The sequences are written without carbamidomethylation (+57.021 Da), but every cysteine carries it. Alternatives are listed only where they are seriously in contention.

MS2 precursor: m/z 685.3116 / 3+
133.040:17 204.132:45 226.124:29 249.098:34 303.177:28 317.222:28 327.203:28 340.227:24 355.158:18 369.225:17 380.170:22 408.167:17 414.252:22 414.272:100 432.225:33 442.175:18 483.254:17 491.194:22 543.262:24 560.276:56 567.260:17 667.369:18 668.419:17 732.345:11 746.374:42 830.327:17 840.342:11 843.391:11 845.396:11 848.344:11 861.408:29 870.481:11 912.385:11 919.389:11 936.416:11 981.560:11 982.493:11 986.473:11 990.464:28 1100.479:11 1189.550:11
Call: QHNQLEDAQEDSVQEGAR
Match confidence: 0.99
Mods: none
Theoretical neutral mass: 2052.9097 Da
Mass error: +1.6 ppm
Intensity explained: 43%
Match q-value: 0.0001
Protein: Rootletin (Crocc, Q8CJ40)
Measured neutral mass: 2052.913 Da
Fragment annotation:
560.276	y5
746.374	y7
249.098	b2-17
432.225	y4
861.408	y8
990.464	y9
303.177	y3
543.262	y5-17
380.170	b3
491.194	b4-17
732.345	b6-18
1100.479	y10-18
843.391	y8-18
848.344	b7-17
919.389	b8-17
936.416	b8
1189.550	y11

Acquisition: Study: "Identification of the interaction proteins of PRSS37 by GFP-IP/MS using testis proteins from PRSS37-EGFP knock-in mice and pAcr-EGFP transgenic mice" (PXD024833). The sample derives from Mus musculus. Conditions of this sample: material: testis; genotype: PRSS37-EGFP knock-in heterozygous; extract: anti-GFP immunoprecipitation. Enzyme: trypsin. Tandem mass spectra were obtained on TripleTOF 5600.